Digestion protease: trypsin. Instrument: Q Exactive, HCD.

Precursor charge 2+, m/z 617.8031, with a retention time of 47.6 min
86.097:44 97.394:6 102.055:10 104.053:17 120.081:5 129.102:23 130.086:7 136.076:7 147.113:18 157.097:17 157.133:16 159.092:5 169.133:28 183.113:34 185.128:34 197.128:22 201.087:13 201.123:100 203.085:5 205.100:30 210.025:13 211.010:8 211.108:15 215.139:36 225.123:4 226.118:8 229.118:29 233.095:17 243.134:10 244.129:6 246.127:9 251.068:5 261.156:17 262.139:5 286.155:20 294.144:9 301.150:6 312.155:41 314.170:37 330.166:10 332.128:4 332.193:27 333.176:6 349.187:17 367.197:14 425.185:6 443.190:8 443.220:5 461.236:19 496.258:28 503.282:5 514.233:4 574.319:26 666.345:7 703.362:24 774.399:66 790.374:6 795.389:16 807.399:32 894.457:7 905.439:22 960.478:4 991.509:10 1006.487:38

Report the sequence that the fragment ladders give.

The precursor's neutral mass is 1233.592 Da, given m/z 617.8031 and charge 2+.

From a start of water plus a proton (19.018), the y ions read from the C-terminal end:
y1 147.113: +128.095 = K
y2 261.156: +114.043 = N
y3 332.193: +71.037 = A
y4 461.236: +129.043 = E
y5 574.319: +113.083 = L/I
y6 703.362: +129.043 = E
y7 774.399: +71.037 = A
y8 905.439: +131.040 = M
y9 1006.487: +101.048 = T
How far from the last y ion to MH+? 228.11 = a gap, perhaps D + L/I, or E + V, or M + P

We read the b series from the N-terminus, starting from a proton (1.007):
b2 229.118: +228.111 = a gap, perhaps D + L/I, or E + V, or M + P
b3 330.166: +101.048 = T

The steps fix [228.111]TMAELEANK, where a mass stands for residues that they leave open. L is written for L/I.

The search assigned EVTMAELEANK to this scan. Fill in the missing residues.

228.111: EV, 228.111 by calculation
The whole peptide comes to 1233.591 Da, against 1233.592 measured.

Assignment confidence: confident, 99%
Annotated peaks:
  86.097 Imm-L/I
  102.055 a1
  104.053 Imm-M
  129.102 y1-H2O
  130.086 y1-NH3
  147.113 y1
  201.087 internal AE
  201.123 a2
  203.085 internal MA
  205.100 internal TM-CO
  211.108 b2-H2O
  229.118 b2
  233.095 internal TM
  244.129 y2-NH3
  261.156 y2
  312.155 b3-H2O
  314.170 internal AEL
  330.166 b3
  332.128 internal MAE
  332.193 y3
  443.220 y4-H2O
  461.236 y4
  514.233 b5-H2O
  574.319 y5
  703.362 y6
  774.399 y7
  905.439 y8
  1006.487 y9
Probably mixed in: EIPVEYAAVDK (2+, m/z 617.32): b2 243.134, y2 262.139, y5 503.282, y6 666.345, y7 795.389, y8 894.457, y9 991.509